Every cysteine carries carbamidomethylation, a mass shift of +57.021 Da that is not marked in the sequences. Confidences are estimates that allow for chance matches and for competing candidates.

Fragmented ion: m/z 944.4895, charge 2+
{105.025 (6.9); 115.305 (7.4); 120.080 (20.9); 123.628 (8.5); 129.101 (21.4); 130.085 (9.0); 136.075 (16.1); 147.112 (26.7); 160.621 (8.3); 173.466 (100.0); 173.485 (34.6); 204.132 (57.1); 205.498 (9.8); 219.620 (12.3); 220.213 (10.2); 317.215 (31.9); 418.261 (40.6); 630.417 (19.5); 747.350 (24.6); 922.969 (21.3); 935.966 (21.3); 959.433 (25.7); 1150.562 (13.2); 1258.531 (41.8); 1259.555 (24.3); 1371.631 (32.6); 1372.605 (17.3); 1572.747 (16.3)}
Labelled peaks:
* 147.112 = y1
* 204.132 = y2
* 317.215 = y3
* 418.261 = y4
* 630.417 = y6
* 747.350 = b5
* 959.433 = b7
* 1258.531 = b10
* 1371.631 = b11
* 129.101 = y1-H2O
* 130.085 = y1-NH3
* 935.966 = parent-NH3++
* 120.080 = immonium F
Assignment: [Carbamyl]-VDFWRPDSPDLVTIGK - moderate, 80%

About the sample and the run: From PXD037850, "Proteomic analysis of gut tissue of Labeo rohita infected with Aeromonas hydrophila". Species sampled: Labeo rohita. Experimental condition: material: intestine tissue; treatment: vehicle (PBS injection); time: 48 hours post infection. Cleaved with trypsin. Fragmentation: HCD; instrument: Orbitrap Fusion.